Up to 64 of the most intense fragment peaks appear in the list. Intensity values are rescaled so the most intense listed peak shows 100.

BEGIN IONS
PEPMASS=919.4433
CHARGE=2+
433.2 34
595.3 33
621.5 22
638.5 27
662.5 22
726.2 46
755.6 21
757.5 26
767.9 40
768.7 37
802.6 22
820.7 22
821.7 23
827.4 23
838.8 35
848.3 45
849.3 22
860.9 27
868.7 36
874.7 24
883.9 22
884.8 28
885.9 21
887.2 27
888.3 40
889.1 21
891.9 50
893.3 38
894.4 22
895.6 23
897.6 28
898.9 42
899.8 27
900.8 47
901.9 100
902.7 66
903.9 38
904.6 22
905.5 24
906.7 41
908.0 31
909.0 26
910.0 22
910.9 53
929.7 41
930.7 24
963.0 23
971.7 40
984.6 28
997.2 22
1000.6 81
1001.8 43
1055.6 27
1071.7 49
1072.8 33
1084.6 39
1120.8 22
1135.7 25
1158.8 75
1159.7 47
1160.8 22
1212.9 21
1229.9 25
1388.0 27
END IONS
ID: GFVFGTASAAYQYEGAAK (0.90)
Calculated monoisotopic mass: 1836.8683 Da
Error: +2.1 ppm
Matched intensity: 27%
Backbone bonds with an ion: 7 of 17
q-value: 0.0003
Observed mass: 1836.872 Da
Marked peaks: y6-NH3 at 621.5, y6 at 638.5, b7-H2O at 662.5, b9-H2O at 820.7, b9 at 838.8, precursor-H2O++ at 910.9, y8 at 929.7, y8 13C at 930.7, y9 at 1000.6, y9 13C at 1001.8, y10 at 1071.7, y11 at 1158.8, y11 13C at 1159.7, y12 at 1229.9, y14 at 1388.0

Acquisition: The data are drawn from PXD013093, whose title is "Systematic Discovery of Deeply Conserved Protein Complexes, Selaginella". Species: Selaginella moellendorffii. Conditions of this sample: run type: fraction series; material: green tissue; extract: native protein extract, size exclusion chromatography; fraction: SEC fraction 20. Digestion enzyme: trypsin. MS used: Orbitrap Fusion Lumos. MS2 resolution: low (0.5 m/z tolerance).